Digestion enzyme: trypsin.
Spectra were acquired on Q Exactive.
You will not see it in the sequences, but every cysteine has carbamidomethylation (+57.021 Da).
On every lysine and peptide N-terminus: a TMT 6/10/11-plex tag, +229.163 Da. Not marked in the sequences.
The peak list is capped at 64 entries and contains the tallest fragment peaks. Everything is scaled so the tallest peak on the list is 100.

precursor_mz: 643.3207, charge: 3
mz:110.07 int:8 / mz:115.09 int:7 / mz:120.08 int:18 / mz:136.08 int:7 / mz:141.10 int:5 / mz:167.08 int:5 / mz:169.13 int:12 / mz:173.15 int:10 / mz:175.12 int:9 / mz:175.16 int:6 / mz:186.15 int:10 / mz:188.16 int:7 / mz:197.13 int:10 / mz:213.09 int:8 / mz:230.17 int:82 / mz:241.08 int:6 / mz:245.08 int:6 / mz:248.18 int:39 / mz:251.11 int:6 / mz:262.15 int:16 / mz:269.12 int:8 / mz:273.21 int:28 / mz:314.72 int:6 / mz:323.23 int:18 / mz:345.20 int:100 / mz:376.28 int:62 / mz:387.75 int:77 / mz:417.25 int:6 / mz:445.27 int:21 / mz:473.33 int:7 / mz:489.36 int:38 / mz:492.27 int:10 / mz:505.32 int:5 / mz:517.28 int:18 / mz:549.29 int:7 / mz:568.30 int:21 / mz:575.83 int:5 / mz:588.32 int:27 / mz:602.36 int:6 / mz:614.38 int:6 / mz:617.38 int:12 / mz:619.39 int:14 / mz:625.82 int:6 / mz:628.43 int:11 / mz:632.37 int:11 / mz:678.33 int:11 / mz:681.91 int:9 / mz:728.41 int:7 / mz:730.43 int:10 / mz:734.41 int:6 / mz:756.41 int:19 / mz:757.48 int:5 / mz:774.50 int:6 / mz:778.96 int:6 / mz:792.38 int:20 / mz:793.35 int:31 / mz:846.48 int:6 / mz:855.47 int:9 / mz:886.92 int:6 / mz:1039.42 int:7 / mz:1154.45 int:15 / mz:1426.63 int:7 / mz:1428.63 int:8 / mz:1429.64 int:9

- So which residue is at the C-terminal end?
  K, that is, lysine.

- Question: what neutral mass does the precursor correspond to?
  1926.940 Da, i.e. (m/z − 1.00728) × 3.

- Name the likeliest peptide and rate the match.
  1. N(deam)FGEDMDDERLK (prob. 0.99)

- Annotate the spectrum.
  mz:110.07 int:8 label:unassigned / mz:115.09 int:7 label:unassigned / mz:120.08 int:18 label:Imm-F / mz:136.08 int:7 label:unassigned / mz:141.10 int:5 label:unassigned / mz:167.08 int:5 label:unassigned / mz:169.13 int:12 label:unassigned / mz:173.15 int:10 label:unassigned / mz:175.12 int:9 label:unassigned / mz:175.16 int:6 label:unassigned / mz:186.15 int:10 label:unassigned / mz:188.16 int:7 label:unassigned / mz:197.13 int:10 label:unassigned / mz:213.09 int:8 label:unassigned / mz:230.17 int:82 label:cleaved tag / mz:241.08 int:6 label:unassigned / mz:245.08 int:6 label:internal-ED / mz:248.18 int:39 label:unassigned / mz:251.11 int:6 label:unassigned / mz:262.15 int:16 label:unassigned / mz:269.12 int:8 label:unassigned / mz:273.21 int:28 label:unassigned / mz:314.72 int:6 label:y3-17^2 / mz:323.23 int:18 label:y3^2 / mz:345.20 int:100 label:b1 / mz:376.28 int:62 label:y1 / mz:387.75 int:77 label:y4^2 / mz:417.25 int:6 label:unassigned / mz:445.27 int:21 label:y5^2 / mz:473.33 int:7 label:unassigned / mz:489.36 int:38 label:y2 / mz:492.27 int:10 label:b2 / mz:505.32 int:5 label:unassigned / mz:517.28 int:18 label:unassigned / mz:549.29 int:7 label:b3 / mz:568.30 int:21 label:y7^2 / mz:575.83 int:5 label:unassigned / mz:588.32 int:27 label:unassigned / mz:602.36 int:6 label:unassigned / mz:614.38 int:6 label:unassigned / mz:617.38 int:12 label:unassigned / mz:619.39 int:14 label:unassigned / mz:625.82 int:6 label:y8^2 / mz:628.43 int:11 label:y3-17 / mz:632.37 int:11 label:unassigned / mz:678.33 int:11 label:b4 / mz:681.91 int:9 label:unassigned / mz:728.41 int:7 label:unassigned / mz:730.43 int:10 label:unassigned / mz:734.41 int:6 label:unassigned / mz:756.41 int:19 label:unassigned / mz:757.48 int:5 label:y4-17 / mz:774.50 int:6 label:y4 / mz:778.96 int:6 label:unassigned / mz:792.38 int:20 label:y11^2 / mz:793.35 int:31 label:b5 / mz:846.48 int:6 label:unassigned / mz:855.47 int:9 label:unassigned / mz:886.92 int:6 label:unassigned / mz:1039.42 int:7 label:b7 / mz:1154.45 int:15 label:b8 / mz:1426.63 int:7 label:unassigned / mz:1428.63 int:8 label:unassigned / mz:1429.64 int:9 label:unassigned

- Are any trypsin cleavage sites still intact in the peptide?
  1 missed, following R10.

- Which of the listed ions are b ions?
  b1, b2, b3, b4, b5, b7 and b8.